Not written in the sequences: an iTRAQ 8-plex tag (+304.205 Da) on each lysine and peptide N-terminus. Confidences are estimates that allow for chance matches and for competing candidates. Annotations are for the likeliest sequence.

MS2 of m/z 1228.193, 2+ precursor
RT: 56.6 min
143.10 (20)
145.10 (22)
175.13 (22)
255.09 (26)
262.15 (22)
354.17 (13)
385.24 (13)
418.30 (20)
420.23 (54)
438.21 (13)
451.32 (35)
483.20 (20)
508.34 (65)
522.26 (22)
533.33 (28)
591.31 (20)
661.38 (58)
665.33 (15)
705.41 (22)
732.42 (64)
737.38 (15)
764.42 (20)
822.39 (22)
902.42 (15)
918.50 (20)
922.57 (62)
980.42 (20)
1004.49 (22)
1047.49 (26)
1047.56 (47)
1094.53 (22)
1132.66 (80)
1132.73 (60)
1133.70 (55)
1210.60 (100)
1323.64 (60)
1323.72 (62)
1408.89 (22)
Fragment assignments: 451.32 is y1 +K; 508.34 is y2 +G; 922.57 is y6; 1132.73 is y8 +PL; 420.23 is b1 +D; 533.33 is b2 +I; 661.38 is b3 +Q; 732.42 is b4 +A; 918.50 is b5 +W; 1210.60 is b7 +EY
Proposed peptide: DIQAWEYIPLGPFLGK
Est. probability: 0.99
Mods: only the fixed ones; Calculated mass: 2454.3772 Da; Matched intensity: 42%; Cleavages seen: 10 of 15; Neutral mass: 2454.371 Da; Residues whose order the peaks leave open: E6-Y7, P9-L10, G11-L14

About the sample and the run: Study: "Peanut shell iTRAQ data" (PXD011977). The sample material stems from Arachis hypogaea. Sample details: run type: fraction series; material: shell; extract: high-pH reversed-phase peptide fraction; itraq channels: mixed treatment conditions. Digest: trypsin. Mass spectrometer used: TripleTOF 5600.